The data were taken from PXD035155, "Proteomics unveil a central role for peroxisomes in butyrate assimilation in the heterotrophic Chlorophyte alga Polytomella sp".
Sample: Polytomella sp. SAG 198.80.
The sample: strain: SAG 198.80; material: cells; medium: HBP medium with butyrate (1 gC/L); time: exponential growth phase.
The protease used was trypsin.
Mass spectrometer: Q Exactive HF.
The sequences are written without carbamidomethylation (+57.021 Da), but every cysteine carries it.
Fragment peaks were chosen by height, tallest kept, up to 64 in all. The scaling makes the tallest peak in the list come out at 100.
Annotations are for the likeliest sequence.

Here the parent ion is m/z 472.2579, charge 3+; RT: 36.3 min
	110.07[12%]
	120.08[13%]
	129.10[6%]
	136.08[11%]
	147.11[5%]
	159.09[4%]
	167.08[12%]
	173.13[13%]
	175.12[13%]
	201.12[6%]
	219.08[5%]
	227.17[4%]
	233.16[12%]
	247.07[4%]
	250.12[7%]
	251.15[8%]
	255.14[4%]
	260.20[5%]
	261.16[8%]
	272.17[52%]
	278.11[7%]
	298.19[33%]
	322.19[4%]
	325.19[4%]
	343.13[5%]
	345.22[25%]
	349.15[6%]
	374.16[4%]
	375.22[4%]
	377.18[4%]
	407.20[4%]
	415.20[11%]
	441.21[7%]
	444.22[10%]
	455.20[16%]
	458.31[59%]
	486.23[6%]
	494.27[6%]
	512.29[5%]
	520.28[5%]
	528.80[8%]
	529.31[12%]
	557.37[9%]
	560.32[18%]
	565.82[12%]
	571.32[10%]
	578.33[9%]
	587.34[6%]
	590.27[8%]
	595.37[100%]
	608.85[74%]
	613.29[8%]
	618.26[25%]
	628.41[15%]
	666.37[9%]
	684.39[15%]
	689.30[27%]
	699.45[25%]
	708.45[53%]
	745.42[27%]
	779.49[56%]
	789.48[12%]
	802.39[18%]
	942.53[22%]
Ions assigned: 175.12 is y1 +R; 345.22 is y3 +LG; 458.31 is y4 +L; 595.37 is y5 +H; 298.19 is y5^2; 708.45 is y6 +I; 779.49 is y7 +A; 528.80 is y9^2 +NY; 578.33 is y10^2 +V; 520.28 is y9-NH3^2; 455.20 is b4-H2O; 618.26 is b5-H2O; 689.30 is b6-H2O; 802.39 is b7-H2O; 227.17 is internal LL; 250.12 is internal NY-CO; 251.15 is internal IH; 278.11 is internal NY; 322.19 is internal AIH; 349.15 is internal NYA; 110.07 is immonium H; 136.08 is immonium Y
Hits: {"QMVNYAIHLLGR": "99%"}
Explained intensity: 50%
Bonds covered: 8 of 11
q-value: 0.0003
Protein match: ENTH domain-containing protein (PPAR00522_LOCUS11128, A0A7S0UXI3)
Neutral mass: 1413.752 Da